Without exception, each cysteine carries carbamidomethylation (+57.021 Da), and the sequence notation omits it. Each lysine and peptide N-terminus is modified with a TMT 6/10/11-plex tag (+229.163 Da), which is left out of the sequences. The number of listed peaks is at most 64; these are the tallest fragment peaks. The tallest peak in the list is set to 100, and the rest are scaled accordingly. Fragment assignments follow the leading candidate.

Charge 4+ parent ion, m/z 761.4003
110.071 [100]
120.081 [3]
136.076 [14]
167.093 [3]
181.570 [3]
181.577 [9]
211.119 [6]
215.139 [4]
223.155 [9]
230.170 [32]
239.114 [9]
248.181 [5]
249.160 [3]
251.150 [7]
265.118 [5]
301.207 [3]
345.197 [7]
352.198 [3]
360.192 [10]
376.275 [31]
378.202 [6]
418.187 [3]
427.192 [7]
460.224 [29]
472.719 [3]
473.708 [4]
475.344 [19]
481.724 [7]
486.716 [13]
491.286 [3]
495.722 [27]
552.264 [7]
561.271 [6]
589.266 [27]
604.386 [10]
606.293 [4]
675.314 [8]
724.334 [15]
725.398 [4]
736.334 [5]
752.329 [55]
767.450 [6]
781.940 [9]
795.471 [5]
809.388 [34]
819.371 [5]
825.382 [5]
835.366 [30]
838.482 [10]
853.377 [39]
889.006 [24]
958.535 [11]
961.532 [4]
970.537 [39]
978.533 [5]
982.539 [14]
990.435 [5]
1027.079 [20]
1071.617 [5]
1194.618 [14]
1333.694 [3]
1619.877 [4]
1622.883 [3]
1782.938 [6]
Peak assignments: no ion series assigned
Sequence: no peptide assigned

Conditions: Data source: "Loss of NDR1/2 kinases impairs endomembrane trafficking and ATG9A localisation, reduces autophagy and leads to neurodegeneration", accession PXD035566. Taxon: Mus musculus. Sample conditions: strain: C57BL/6J background; material: hippocampus; time: postnatal day 20; extract: total proteome (phospho-enrichment flow-through), high-pH reversed-phase fraction; tmt mix: 5 control and 5 Ndr1/2 double knockout hippocampi; fraction: high-pH fraction 4. The proteins had been digested by trypsin. The fragmentation method was HCD, and the measurements were made on Orbitrap Eclipse.